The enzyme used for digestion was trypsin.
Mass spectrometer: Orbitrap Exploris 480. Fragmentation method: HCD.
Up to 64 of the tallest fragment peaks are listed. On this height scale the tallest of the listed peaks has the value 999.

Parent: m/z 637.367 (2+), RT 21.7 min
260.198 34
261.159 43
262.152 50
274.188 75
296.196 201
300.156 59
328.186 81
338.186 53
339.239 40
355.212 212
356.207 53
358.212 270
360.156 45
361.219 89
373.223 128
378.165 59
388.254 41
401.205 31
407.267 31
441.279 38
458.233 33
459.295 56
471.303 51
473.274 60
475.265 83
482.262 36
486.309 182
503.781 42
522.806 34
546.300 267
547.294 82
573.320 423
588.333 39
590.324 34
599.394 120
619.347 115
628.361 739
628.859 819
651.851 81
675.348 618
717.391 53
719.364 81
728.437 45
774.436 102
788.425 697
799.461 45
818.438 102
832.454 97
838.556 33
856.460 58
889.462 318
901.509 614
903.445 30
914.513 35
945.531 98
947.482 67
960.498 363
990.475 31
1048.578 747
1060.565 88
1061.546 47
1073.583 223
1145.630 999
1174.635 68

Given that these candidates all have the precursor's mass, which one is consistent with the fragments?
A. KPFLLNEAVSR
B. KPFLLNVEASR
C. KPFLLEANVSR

KPFLLEANVSR, candidate C. b and y ions matched: 11 for A, 10 for B and 15 for C.

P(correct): 0.99
Annotated peaks: 262.152 y2+; 361.219 y3+; 475.265 y4+; 546.300 y5+; 675.348 y6+; 788.425 y7+; 901.509 y8+; 1048.578 y9+; 1145.630 y10+; 573.320 y10++; 373.223 b3+; 486.309 b4+; 599.394 b5+; 728.437 b6+; 799.461 b7+; 458.233 y4-NH3+; 355.212 b3-H2O+; 356.207 b6-NH3++; 628.361 p-H2O++; 628.859 p-NH3++; 261.159 internal FL; 358.212 internal PFL